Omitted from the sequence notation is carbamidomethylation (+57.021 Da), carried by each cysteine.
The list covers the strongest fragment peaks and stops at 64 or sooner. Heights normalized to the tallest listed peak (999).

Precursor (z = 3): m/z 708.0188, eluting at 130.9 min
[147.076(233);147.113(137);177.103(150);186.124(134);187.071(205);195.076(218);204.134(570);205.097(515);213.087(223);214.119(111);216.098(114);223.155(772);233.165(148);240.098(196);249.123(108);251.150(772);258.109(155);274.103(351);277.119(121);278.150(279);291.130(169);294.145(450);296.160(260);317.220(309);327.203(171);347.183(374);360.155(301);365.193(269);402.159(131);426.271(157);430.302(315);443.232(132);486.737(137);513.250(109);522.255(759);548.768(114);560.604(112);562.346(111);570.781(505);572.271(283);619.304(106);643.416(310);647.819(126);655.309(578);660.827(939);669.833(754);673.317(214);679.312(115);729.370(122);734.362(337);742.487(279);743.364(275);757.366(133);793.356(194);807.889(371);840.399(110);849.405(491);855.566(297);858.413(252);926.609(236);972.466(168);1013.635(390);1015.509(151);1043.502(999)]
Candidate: HINPTGHTNAPPTFETLFGA
Estimated probability: 0.99
Modified residues: none
Molecular formula: C96H140N26O29
Monoisotopic mass: 2121.0280 Da
Precursor error: +3.1 ppm
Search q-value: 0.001
Protein: Cuticle collagen 19 (col-19, P18835)
Observed mass: 2121.035 Da
Termini: one end was not made by the enzyme
Residues whose order the peaks leave open: H1-I2, P4-T8, T16-L17, G19-A20
Fragment assignments:
[147.076(233) (y2+);147.113(137) (?);177.103(150) (internal FG-CO);186.124(134) (?);187.071(205) (?);195.076(218) (?);204.134(570) (?);205.097(515) (internal FG);213.087(223) (?);214.119(111) (?);216.098(114) (internal TN);223.155(772) (a2+);233.165(148) (?);240.098(196) (?);249.123(108) (internal TF);251.150(772) (b2+);258.109(155) (?);274.103(351) (?);277.119(121) (internal FE);278.150(279) (internal PPT-H2O);291.130(169) (?);294.145(450) (y3+);296.160(260) (internal PPT);317.220(309) (?);327.203(171) (?);347.183(374) (b3-H2O+);360.155(301) (?);365.193(269) (b3+);402.159(131) (?);426.271(157) (?);430.302(315) (?);443.232(132) (internal PPTF);486.737(137) (b9++);513.250(109) (b10-H2O++);522.255(759) (b10++);548.768(114) (?);560.604(112) (?);562.346(111) (?);570.781(505) (b11++);572.271(283) (internal PPTFE);619.304(106) (b12++);643.416(310) (?);647.819(126) (?);655.309(578) (?);660.827(939) (b13-H2O++);669.833(754) (b13++);673.317(214) (internal PPTFET);679.312(115) (?);729.370(122) (?);734.362(337) (b14-H2O++);742.487(279) (?);743.364(275) (b14++);757.366(133) (?);793.356(194) (?);807.889(371) (b15++);840.399(110) (?);849.405(491) (b16-H2O++);855.566(297) (?);858.413(252) (b8+);926.609(236) (?);972.466(168) (b9+);1013.635(390) (?);1015.509(151) (a10+);1043.502(999) (b10+)]

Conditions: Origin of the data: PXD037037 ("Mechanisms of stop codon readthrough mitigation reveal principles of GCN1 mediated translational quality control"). The study's record names Caenorhabditis elegans and Homo sapiens. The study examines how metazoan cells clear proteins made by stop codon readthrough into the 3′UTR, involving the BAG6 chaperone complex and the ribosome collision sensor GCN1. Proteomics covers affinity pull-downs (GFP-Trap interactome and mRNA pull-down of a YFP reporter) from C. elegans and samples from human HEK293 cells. Cleavage enzyme: trypsin. Instrument: Q Exactive HF (fragmentation by HCD).